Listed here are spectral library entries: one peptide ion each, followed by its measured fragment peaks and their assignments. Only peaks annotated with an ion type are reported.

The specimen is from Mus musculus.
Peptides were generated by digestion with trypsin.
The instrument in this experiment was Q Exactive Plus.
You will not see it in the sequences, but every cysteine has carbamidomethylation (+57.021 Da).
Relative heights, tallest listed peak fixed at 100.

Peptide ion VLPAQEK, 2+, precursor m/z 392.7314
70.066 37 imm P
72.081 99 imm V
84.045 10 imm E-18
84.081 19 imm K-17
86.097 96 imm L/I
101.071 9 imm Q
102.055 8 imm E
129.102 20 y1-18
130.086 7 y1-17
141.102 6 int PA-28
147.112 13 y1
169.097 7 int PA
185.164 100 a2
213.159 23 b2
258.109 5 int QE
258.142 5 y2-18
276.155 6 y2
286.655 77 y5(2+)
297.155 22 int PAQ
386.203 9 y3-18
387.184 11 y3-17
404.212 7 y3
426.197 15 int PAQE
475.249 20 y4
572.302 74 y5
P(correct): 99%

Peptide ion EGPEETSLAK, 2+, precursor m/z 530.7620
84.045 17 imm E-18
84.081 30 imm K-17
86.097 58 imm L/I
102.055 25 a1
129.102 51 y1-18
130.086 25 y1-17
147.112 52 y1
169.060 20 b2-18
218.149 47 y2
227.102 66 int PE
266.113 30 b3-18
338.133 20 int PEE-18
356.144 19 int PEE
395.155 22 b4-18
418.263 23 y4
428.723 55 y8-18(2+)
437.728 100 y8(2+)
519.312 70 y5
648.354 60 y6
759.387 28 y7-18
777.397 39 y7
P(correct): 99%

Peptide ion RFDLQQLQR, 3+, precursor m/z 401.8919
84.045 28 imm Q-17
86.097 100 imm L/I
101.071 16 imm Q
120.081 14 imm F
175.119 29 y1
303.177 9 y2
416.259 11 y3
419.203 41 b3
532.285 15 b4
544.320 15 y4
660.344 7 b5
P(correct): 99%

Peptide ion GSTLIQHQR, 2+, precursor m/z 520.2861
74.060 29 imm T
84.045 28 imm Q-17
86.097 98 imm L/I
101.071 37 imm Q
110.071 29 imm H
112.087 24 imm R-17
175.118 100 y1
228.097 51 b3-18
246.108 20 b3
303.176 22 y2
341.185 26 b4-18
440.235 35 y3
568.294 63 y4
681.376 69 y5
P(correct): 99%